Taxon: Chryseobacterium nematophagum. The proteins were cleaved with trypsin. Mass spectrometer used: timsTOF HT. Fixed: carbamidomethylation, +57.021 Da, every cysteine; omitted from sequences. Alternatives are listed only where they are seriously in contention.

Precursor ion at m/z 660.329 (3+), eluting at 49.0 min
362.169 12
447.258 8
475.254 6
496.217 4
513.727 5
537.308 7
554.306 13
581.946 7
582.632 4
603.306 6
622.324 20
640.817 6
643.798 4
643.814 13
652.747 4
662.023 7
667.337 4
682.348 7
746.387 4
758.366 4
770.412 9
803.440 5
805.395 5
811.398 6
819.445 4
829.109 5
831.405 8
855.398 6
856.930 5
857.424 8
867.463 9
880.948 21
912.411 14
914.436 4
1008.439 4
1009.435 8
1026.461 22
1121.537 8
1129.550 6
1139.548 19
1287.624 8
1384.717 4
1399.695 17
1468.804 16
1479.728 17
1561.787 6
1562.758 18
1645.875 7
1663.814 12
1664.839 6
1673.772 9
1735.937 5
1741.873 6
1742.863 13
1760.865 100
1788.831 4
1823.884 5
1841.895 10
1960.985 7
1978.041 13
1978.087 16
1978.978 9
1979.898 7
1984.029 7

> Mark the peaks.
554.306 = y4, 855.398 = y7, 912.411 = y8, 1026.461 = y9, 513.727 = y9^2, 1139.548 = y10, 643.814 = y11^2, 1399.695 = y12, 1562.758 = y13, 1663.814 = y14, 1760.865 = y15, 880.948 = y15^2, 362.169 = y6-NH3^2, 1008.439 = y9-H2O, 1009.435 = y9-NH3, 1121.537 = y10-H2O, 1742.863 = y15-H2O, 1978.978 = p, 475.254 = int. PTYL, 537.308 = int. YLFI, 622.324 = int. PTYLF

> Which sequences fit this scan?
AFPTYLFINGDGEEIHR
P(correct): 99%

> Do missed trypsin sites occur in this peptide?
No, none.

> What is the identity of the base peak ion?
You are looking at y15 at m/z 1760.865, which corresponds to the last 15 residues (PTYLFINGDGEEIHR), charge 1+.